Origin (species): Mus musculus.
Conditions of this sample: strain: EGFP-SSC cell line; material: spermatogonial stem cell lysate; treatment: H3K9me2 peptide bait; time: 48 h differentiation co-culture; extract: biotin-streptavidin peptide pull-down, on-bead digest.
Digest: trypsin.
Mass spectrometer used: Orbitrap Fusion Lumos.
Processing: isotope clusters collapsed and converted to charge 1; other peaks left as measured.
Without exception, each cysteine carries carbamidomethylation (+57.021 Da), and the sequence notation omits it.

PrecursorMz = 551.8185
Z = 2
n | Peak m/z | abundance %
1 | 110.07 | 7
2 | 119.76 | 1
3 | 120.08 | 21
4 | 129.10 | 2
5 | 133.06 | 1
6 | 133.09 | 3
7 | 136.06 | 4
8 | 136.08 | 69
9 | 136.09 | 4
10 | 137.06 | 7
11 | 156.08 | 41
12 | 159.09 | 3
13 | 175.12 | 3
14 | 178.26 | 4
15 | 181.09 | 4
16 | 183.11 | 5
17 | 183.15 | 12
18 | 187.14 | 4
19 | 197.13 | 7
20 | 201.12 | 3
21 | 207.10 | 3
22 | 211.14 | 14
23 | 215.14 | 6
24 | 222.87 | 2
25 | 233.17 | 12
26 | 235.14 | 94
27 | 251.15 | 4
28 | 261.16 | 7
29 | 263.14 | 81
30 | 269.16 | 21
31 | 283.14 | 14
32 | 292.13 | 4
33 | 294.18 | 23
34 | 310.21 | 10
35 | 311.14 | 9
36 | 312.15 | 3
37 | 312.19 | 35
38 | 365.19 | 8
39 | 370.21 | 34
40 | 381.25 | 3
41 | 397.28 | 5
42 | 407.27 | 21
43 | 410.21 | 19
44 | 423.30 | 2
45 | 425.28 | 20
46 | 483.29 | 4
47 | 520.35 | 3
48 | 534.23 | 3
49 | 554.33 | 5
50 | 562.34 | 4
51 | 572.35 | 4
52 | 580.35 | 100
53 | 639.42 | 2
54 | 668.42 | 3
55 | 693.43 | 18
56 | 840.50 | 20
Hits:
1. VYFLPITLH (prob. 99%)
Precursor mass error: +0.2 ppm; Matched intensity: 85%; Bond coverage: 7 of 8; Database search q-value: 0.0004; Source protein: Multifunctional protein CAD (Cad, B2RQC6); Position in protein: 450-458; Observed mass: 1101.622 Da; Cleavage: one end was not made by the enzyme; Order not fixed by the main ion series: V1-Y2
Peaks accounted for: H immonium = 110.07; F immonium = 120.08; Y immonium = 136.08; y1+ = 156.08; internal LP-CO = 183.15; internal IT-CO = 187.14; internal IT-H2O = 197.13; internal LP = 211.14; internal IT = 215.14; internal FL-CO = 233.17; a2+ = 235.14; y2-H2O+ = 251.15; internal FL = 261.16; b2+ = 263.14; y2+ = 269.16; internal YF-CO = 283.14; internal PIT-H2O = 294.18; internal YF = 311.14; internal PIT = 312.19; y3+ = 370.21; b3+ = 410.21; internal LPIT = 425.28; y4+ = 483.29; y5-H2O+ = 562.34; y5+ = 580.35; y6+ = 693.43; y7+ = 840.50